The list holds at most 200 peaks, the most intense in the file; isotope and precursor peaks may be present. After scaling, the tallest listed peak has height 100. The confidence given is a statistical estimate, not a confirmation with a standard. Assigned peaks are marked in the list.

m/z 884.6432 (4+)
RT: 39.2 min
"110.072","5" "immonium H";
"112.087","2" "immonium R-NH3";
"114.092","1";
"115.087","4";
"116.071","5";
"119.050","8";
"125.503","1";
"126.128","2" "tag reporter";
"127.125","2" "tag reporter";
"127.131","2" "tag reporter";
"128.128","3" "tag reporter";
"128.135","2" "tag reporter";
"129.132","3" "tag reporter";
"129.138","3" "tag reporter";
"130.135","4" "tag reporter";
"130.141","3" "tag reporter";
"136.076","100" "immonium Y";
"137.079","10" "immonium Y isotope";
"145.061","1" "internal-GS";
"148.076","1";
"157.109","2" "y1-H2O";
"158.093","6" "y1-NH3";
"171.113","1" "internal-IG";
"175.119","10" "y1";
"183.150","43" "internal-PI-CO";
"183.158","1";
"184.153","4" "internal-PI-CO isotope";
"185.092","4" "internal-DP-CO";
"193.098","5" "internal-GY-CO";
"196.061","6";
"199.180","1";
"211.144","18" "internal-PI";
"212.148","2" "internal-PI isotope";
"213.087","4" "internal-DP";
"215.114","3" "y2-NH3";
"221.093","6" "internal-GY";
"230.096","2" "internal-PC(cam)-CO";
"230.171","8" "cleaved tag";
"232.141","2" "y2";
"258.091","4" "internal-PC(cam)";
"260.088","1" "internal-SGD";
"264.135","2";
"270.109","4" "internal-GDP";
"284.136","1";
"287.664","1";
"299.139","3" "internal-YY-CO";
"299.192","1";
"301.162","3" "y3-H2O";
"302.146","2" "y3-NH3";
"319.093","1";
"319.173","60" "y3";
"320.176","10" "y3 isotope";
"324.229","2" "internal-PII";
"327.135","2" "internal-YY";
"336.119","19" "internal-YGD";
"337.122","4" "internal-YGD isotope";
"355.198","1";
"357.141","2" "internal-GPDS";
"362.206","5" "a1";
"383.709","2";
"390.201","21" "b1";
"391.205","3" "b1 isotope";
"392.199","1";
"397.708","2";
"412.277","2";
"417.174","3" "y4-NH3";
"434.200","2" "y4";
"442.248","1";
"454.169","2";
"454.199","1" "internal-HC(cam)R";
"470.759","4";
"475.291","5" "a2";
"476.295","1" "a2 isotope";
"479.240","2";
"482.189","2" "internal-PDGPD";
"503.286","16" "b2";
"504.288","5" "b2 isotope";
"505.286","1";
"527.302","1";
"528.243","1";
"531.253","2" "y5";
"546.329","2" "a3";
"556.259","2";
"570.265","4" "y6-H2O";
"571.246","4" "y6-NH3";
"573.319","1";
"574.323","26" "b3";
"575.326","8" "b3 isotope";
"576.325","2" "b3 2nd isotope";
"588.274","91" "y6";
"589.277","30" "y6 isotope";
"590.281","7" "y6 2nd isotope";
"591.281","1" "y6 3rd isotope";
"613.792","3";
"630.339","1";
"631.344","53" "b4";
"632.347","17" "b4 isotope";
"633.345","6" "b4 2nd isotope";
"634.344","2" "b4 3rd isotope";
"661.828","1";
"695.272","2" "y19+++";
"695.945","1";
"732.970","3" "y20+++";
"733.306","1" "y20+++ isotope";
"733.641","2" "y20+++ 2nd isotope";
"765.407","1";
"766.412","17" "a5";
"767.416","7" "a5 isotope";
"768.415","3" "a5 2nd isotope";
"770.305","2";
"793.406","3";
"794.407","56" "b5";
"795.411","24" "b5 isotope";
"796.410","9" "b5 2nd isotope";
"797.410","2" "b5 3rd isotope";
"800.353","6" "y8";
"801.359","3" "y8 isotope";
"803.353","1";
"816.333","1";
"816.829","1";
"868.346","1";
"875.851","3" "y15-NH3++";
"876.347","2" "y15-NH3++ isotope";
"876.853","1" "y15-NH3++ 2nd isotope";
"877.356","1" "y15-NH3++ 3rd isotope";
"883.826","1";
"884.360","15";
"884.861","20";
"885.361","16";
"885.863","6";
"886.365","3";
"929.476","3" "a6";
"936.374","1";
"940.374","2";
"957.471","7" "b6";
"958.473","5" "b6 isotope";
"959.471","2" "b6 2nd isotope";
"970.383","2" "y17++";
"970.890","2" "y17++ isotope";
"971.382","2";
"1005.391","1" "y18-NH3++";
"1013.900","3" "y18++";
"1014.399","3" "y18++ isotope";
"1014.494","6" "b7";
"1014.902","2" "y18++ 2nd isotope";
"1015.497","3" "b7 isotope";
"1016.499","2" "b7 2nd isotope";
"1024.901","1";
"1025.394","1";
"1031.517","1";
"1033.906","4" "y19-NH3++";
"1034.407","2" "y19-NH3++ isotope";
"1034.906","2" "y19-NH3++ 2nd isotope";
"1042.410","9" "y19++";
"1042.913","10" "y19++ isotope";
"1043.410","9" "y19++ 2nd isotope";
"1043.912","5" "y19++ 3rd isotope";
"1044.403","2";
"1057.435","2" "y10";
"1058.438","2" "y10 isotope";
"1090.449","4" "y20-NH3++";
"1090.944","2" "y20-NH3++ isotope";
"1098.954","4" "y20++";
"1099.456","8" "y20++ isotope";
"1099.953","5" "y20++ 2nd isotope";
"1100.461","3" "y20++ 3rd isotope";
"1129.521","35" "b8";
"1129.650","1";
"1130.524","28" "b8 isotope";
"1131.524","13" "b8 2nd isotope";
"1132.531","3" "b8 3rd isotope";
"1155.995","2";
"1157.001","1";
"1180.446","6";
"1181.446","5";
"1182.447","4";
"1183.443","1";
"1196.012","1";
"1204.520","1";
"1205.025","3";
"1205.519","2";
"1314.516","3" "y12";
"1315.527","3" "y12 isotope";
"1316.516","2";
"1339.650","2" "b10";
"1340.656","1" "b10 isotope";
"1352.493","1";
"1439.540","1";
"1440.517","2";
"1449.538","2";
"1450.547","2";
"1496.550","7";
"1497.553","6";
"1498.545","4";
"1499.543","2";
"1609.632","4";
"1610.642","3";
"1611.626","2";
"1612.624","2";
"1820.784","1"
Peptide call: (tmt)-C(cam)LAGYYGDPIIGSGDHC(cam)RPC(cam)PC(cam)PDGPDSGR
Conf.: 0.99
Calculated mass: 3534.5376 Da
Precursor error: +1.7 ppm
Explained intensity: 83%
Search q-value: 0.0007
Protein match: Laminin subunit beta-1 (Lamb1, P02469)
Residues: 898-927
Organism: Mus musculus
Neutral mass: 3534.544 Da
Order not fixed by the main ion series: P9-I10, G14-R18, P19-C20, P21-C22, P23-D24

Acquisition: Taxon: Mus musculus. Sample details: strain: C57BL/6 background; material: tibialis anterior muscle; health: mixed: healthy and Duchenne muscular dystrophy models; time: 80 weeks of age; multiplexed genotypes: wild type, mdx, mdx52 (3 mice each); fraction: IEF fraction 43. Cleaved with trypsin. The mass spectrometer used was Q Exactive, with HCD as the fragmentation method.